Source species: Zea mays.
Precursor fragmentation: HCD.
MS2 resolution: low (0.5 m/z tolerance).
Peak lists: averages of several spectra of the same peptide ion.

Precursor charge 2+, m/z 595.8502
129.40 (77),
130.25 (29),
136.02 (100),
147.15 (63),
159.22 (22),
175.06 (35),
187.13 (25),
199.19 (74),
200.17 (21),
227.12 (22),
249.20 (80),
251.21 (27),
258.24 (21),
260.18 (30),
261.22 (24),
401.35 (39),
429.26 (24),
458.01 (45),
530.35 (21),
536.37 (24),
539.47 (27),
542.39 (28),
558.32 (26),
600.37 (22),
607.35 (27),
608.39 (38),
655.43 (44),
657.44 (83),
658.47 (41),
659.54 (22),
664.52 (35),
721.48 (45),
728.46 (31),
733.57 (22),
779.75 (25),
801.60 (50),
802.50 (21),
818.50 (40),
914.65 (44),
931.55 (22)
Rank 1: LYLHQYILK
Match confidence: confident, 99%
Other possibilities: none found
Modifications: none; Molecular formula: C59H91N13O13; Calculated monoisotopic mass: 1189.6859 Da; Explained intensity: 44%; Backbone bonds with an ion: 8 of 8
Marked peaks: 136.02 imm Y; 147.15 y1; 249.20 a2; 260.18 y2; 401.35 y6 2+; 458.01 y7 2+; 536.37 y4; 539.47 y8 2+; 655.43 b5; 664.52 y5; 801.60 y6; 802.50 y6 isotope; 818.50 b6; 914.65 y7; 931.55 b7